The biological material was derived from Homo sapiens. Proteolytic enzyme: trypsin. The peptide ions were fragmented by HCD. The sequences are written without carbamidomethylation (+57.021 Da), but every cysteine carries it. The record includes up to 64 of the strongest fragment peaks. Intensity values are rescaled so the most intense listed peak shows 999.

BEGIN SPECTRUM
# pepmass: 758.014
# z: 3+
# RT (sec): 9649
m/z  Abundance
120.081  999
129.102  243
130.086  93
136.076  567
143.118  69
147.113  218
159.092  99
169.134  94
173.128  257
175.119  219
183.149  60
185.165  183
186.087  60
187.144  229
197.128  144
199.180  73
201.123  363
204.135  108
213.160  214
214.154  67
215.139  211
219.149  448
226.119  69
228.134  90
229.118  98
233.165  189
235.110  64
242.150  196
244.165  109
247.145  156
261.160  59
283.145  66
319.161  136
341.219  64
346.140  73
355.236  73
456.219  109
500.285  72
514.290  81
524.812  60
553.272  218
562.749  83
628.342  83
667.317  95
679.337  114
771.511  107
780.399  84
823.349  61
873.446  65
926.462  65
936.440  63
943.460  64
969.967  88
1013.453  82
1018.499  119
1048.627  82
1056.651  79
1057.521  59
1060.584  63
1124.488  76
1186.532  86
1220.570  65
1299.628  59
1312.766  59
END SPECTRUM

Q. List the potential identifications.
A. VFSDVM[Oxidation]EDLYNYINPHN[Deamidated]GK
Match confidence: near certain
Alternative assignments: none in contention

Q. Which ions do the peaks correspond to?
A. y1 at 147.113 | y2 at 204.135 | y3 at 319.161 | y4 at 456.219 | y5 at 553.272 | y6 at 667.317 | y7 at 780.399 | y8 at 943.460 | y10 at 1220.570 | y17²⁺ at 1013.453 | b2 at 247.145 | y1-H2O at 129.102 | y1-NH3 at 130.086 | a2 at 219.149 | imm. F at 120.081 | imm. Y at 136.076

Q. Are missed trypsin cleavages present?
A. No site was missed.

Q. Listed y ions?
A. y1, y2, y3, y4, y5, y6, y7, y8, y10 and y17.

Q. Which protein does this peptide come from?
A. Ribonucleoside-diphosphate reductase large subunit (RRM1, P23921), residues 93 to 111.